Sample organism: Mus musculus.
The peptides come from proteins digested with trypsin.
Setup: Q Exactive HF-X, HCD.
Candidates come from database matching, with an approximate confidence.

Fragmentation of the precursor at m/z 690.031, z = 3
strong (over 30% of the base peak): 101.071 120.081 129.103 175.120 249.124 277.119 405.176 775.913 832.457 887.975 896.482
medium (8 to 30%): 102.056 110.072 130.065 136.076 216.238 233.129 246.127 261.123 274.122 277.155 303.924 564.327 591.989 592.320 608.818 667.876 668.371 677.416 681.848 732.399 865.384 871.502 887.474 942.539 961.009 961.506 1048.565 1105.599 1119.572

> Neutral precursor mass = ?
Computed: 2067.071 Da. Method: (m/z − 1.00728) × 3.

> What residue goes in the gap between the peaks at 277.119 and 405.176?
The gap is 128.057, which matches glutamine (Q), residue mass 128.059.

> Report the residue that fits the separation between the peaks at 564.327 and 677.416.
A gap of 113.089 fits leucine or isoleucine (L/I), residue mass 113.084.

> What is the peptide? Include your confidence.
FEQLSESAKEELINFKR (confident)

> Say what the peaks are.
120.081: imm(F) | 775.913: y13²⁺ | 249.124: a2 | 832.457: y14²⁺ | 896.482: y15²⁺ | 277.119: b2 | 887.975: y15-NH3²⁺ | 101.071: imm(Q) | 405.176: b3 | 175.120: y1 | 961.506: y16²⁺ iso1 | 564.327: y4 | 102.056: imm(E) | 887.474: y15-H2O²⁺ | 961.009: y16²⁺ | 732.399: y12²⁺ | 667.876: y11²⁺ | 677.416: y5

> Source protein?
Sorting nexin-5 (Snx5, Q9D8U8), residues 350 to 366.

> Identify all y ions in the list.
y1, y4, y5, y11, y12, y13, y14, y15 and y16.

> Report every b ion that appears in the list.
b2 and b3.

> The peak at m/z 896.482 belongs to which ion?
m/z 896.482 is y15²⁺: the last 15 residues (QLSESAKEELINFKR), charge 2+.